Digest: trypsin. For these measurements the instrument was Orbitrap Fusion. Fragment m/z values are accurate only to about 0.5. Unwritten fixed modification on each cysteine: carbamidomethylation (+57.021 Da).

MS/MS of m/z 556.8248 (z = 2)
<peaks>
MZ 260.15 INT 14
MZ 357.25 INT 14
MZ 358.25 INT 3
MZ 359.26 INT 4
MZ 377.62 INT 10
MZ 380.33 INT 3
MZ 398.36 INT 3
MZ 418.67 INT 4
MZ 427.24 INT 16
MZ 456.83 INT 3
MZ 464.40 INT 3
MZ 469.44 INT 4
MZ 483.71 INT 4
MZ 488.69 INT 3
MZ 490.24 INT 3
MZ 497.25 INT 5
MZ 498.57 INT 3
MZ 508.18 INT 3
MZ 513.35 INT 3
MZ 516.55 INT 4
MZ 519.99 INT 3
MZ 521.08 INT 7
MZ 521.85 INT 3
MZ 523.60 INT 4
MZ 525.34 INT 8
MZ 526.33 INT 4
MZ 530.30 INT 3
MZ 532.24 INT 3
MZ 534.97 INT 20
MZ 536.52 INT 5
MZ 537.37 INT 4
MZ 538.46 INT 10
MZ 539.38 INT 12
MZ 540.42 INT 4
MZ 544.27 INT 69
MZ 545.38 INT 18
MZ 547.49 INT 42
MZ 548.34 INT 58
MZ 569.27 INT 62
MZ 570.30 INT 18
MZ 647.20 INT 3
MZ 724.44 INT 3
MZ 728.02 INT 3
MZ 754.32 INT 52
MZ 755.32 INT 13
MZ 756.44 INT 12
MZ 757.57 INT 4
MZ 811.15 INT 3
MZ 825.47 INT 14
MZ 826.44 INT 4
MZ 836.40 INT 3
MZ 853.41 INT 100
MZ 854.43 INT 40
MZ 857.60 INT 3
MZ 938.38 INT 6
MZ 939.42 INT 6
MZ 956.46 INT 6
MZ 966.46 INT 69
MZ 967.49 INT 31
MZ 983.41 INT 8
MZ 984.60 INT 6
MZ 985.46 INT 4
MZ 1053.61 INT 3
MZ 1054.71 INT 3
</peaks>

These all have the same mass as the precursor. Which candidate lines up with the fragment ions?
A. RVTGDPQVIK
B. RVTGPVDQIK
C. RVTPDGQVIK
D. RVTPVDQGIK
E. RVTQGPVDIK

Select C (RVTPDGQVIK).

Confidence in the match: 99%
Interpreted peaks:
260.15: y2+
357.25: b3+
358.25: b3+ 13C
359.26: y3+
377.62: b7++
427.24: b8++
544.27: y5+
545.38: y5+ 13C
547.49: prec-H2O++
569.27: b5+
570.30: b5+ 13C
754.32: b7+
755.32: b7+ 13C
825.47: a8+
836.40: b8-NH3+
853.41: b8+
854.43: b8+ 13C
956.46: y9+
966.46: b9+
967.49: b9+ 13C